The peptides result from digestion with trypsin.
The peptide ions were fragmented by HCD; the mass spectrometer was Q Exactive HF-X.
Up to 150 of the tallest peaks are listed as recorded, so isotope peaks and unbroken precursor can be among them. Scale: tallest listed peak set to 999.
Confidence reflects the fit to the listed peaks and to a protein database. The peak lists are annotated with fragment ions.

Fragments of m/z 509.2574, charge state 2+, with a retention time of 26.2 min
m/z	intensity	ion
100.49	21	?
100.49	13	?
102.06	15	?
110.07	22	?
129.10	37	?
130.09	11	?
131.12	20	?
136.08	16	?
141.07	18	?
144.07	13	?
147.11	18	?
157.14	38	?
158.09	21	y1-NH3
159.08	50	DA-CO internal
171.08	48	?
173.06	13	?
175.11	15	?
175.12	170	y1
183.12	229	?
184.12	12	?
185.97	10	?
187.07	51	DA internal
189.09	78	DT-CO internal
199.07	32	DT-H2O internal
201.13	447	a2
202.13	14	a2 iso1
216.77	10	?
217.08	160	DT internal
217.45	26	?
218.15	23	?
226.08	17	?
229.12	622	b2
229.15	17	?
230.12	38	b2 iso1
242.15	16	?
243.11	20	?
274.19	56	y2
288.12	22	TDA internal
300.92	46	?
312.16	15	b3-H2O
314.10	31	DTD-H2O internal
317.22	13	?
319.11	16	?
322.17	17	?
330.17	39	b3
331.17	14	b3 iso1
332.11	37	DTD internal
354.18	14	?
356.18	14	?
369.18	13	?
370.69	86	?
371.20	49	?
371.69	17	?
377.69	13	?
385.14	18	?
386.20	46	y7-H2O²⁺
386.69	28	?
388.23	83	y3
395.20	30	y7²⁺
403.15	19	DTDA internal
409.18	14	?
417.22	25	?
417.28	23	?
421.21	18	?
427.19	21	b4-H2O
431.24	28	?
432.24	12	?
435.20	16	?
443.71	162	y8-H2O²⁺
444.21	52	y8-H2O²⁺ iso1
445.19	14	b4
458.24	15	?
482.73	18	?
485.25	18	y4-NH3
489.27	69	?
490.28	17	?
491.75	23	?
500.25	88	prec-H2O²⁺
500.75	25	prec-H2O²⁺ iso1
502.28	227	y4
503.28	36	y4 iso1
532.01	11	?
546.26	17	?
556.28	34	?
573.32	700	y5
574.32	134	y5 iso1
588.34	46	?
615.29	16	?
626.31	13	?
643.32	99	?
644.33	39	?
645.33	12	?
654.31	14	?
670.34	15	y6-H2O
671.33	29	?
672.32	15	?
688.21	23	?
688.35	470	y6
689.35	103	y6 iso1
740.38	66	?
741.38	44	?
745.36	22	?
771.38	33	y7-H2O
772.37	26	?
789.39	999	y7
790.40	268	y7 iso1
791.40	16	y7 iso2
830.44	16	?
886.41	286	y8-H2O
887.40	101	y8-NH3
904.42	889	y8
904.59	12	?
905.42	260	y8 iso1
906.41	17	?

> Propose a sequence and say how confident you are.
  IDTDANNVR - confident

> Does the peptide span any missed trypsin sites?
Zero.

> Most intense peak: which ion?
The ion at m/z 789.39 is y7, corresponding to the last 7 residues (TDANNVR), charge 1+.

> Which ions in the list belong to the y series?
y1, y2, y3, y4, y5, y6, y7 and y8.

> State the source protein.
Acetate kinase (ackA, A0AB35G0G8, Leuconostoc gelidum), residues 373 to 381 (other genes whose proteins hold it: 1).